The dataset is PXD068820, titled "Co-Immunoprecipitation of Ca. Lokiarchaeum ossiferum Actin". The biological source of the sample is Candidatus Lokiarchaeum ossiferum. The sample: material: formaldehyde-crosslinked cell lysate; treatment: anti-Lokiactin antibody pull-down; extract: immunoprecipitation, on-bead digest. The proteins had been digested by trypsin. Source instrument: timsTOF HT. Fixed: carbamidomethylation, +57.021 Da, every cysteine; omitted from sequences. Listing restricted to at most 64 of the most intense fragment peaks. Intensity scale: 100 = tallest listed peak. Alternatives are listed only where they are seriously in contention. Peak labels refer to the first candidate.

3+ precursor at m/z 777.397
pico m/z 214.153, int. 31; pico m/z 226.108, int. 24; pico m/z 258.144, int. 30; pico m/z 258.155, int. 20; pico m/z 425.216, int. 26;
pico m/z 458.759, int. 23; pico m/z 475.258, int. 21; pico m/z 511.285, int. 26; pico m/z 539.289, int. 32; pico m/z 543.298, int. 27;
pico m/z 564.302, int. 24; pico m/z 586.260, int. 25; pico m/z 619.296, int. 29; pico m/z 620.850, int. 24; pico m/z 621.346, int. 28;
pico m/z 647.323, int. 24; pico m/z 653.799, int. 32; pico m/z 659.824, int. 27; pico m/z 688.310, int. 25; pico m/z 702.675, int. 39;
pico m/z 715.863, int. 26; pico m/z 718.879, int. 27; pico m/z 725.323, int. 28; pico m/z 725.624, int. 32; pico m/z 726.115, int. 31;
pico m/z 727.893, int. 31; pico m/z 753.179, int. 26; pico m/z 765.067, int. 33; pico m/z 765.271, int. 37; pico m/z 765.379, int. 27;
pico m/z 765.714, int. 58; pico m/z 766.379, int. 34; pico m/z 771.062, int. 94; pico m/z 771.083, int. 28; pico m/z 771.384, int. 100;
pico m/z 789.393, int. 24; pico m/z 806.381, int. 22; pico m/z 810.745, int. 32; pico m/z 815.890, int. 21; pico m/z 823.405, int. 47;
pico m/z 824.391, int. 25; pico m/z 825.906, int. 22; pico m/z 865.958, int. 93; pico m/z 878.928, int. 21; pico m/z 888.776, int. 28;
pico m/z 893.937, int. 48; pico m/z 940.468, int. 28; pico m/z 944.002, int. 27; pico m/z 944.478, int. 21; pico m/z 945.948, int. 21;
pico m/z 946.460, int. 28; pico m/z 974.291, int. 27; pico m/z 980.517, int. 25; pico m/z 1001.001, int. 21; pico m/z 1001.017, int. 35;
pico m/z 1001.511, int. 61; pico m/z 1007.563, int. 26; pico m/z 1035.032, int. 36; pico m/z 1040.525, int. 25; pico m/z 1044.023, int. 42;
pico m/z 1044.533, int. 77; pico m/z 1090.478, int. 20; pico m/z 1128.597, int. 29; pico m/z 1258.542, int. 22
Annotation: 564.302 (y9++) | 620.850 (y10++) | 621.346 (y10++ isotope) | 688.310 (b6) | 718.879 (y12-H2O++) | 727.893 (y12++) | 771.384 (parent-H2O+++) | 1044.023 (y18++) | 1044.533 (y18++ isotope) | 1090.478 (b10)
Call: DKEEVSSTVDLPEEIRDQLK - high
Modifications: none | Molecular formula: C98H164N26O39 | Matched intensity: 19% | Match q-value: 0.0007 | Taxon: Candidatus Lokiarchaeum | Observed mass: 2329.169 Da | Residues the ladder does not order: D1-K2, E3-S6, S7-T8, V9-D10, P12-K20